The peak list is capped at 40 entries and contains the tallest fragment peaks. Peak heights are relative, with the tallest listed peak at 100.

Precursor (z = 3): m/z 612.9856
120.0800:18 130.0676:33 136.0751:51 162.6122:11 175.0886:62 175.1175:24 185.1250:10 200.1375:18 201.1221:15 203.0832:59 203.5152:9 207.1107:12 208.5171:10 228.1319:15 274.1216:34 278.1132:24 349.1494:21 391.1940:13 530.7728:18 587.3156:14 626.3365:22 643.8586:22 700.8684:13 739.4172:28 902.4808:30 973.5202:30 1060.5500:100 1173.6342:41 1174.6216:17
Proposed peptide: MAAYNLLSAYINHSIR
Match confidence: 0.99
Next best: none close
PTMs: none
Error: -0.1 ppm
Matched intensity: 83%
Bond coverage: 10 of 15
Residues the ladder does not order: M1-A2, Y4-N5, N12-I15
Annotation:
136.0751: imm(Y)
175.0886: a2
175.1175: y1
200.1375: internal NL-CO
201.1221: internal LS
203.0832: b2
228.1319: internal NL
274.1216: b3
278.1132: internal YN
349.1494: internal AYN
391.1940: internal YNL
530.7728: y9^2
587.3156: y10^2
626.3365: y5
643.8586: y11^2
739.4172: y6
902.4808: y7
973.5202: y8
1060.5500: y9
1173.6342: y10

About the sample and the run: The sample was digested using trypsin. These are HCD spectra acquired on Orbitrap Exploris 480.